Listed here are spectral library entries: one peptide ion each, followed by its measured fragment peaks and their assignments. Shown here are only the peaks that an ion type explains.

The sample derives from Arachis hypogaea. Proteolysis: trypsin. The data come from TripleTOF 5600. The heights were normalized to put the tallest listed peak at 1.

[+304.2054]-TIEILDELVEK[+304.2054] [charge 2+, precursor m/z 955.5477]
mz:406.26 ab:0.76 <b1>
mz:451.32 ab:0.54 <y1>
mz:491.36 ab:0.18 <a2>
mz:501.33 ab:0.29 <b2-H2O>
mz:519.35 ab:0.41 <b2>
mz:580.36 ab:0.50 <y2>
mz:648.39 ab:1.00 <b3>
mz:679.43 ab:0.20 <y3>
mz:761.46 ab:0.66 <b4>
mz:792.53 ab:0.18 <y4>
mz:874.57 ab:0.19 <b5>
mz:989.59 ab:0.44 <b6>
mz:1118.64 ab:0.57 <b7>
mz:1149.66 ab:0.17 <y7>
mz:1231.72 ab:0.23 <b8>
mz:1262.75 ab:0.17 <y8>
How sure: very high

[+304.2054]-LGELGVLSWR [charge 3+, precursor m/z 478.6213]
mz:175.12 ab:0.30 <y1>
mz:246.12 ab:0.25 <int. SW-CO>
mz:274.12 ab:0.15 <int. SW>
mz:305.21 ab:0.25 <whole tag>
mz:344.17 ab:0.11 <y2-NH3>
mz:361.20 ab:0.11 <y2>
mz:390.30 ab:0.12 <a1>
mz:418.29 ab:0.39 <b1>
mz:431.20 ab:0.08 <y3-NH3>
mz:448.23 ab:0.38 <y3>
mz:475.32 ab:0.32 <b2>
mz:561.32 ab:0.45 <y4>
mz:576.36 ab:0.21 <a3>
mz:604.36 ab:1.00 <b3>
mz:660.38 ab:0.09 <y5>
mz:717.42 ab:0.52 <y6>
mz:717.45 ab:0.08 <b4>
mz:774.46 ab:0.27 <b5>
mz:830.49 ab:0.11 <y7>
How sure: very high

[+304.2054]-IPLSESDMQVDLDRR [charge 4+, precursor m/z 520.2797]
mz:175.12 ab:0.53 <y1>
mz:314.19 ab:0.24 <y2-NH3>
mz:331.22 ab:0.27 <y2>
mz:418.29 ab:1.00 <b1>
mz:1032.52 ab:0.28 <y8>
mz:1234.60 ab:0.18 <y10>
mz:1450.67 ab:0.40 <y12>
mz:1563.73 ab:0.24 <y13>
How sure: very high